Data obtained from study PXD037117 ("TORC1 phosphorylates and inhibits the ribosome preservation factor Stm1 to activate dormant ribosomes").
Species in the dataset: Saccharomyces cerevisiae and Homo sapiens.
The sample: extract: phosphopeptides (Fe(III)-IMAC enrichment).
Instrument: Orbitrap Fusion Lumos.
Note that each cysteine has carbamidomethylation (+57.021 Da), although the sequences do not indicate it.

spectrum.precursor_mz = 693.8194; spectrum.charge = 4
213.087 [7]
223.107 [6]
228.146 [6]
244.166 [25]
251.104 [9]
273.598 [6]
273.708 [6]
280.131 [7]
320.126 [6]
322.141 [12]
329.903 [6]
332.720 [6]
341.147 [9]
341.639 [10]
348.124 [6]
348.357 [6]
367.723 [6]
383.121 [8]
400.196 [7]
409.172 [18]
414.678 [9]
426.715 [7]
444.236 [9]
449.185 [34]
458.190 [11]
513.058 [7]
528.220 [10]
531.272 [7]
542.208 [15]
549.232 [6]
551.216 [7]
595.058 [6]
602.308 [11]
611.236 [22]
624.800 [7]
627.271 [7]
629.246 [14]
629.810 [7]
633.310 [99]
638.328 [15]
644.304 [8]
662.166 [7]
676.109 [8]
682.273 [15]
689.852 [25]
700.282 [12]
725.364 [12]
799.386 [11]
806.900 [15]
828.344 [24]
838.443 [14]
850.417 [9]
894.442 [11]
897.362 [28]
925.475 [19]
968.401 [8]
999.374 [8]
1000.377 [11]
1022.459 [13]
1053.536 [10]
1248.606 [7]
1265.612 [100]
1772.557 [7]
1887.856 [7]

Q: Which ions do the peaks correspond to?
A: 213.087 int. PD, 223.107 int. SY-CO, 228.146 b2+, 244.166 y2+, 251.104 int. SY, 322.141 int. SYA, 341.147 int. PDQ, 341.639 b6-H2O++, 409.172 int. ASSY, 414.678 b7++, 444.236 b4-H3PO4+, 449.185 b8-H2O++, 458.190 b8++, 528.220 b10-H2O++, 531.272 b5-H3PO4+, 542.208 b4+, 602.308 b6-H3PO4+, 611.236 b5-H2O+, 624.800 y11-NH3++, 629.246 b5+, 633.310 y11++, 638.328 y5+, 682.273 b6-H2O+, 689.852 y12++, 700.282 b6+, 725.364 y13++, 806.900 y14++, 828.344 b7+, 838.443 y7+, 850.417 y15++, 897.362 b8-H2O+, 925.475 y8+, 968.401 b9-H2O+, 1053.536 y9+, 1265.612 y11+

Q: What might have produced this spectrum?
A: RAS[Phospho]FSAQSASSYALPDQSSLEQHPK (prob. 0.98)

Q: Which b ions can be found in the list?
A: b2, b4, b5, b6, b7 and b8.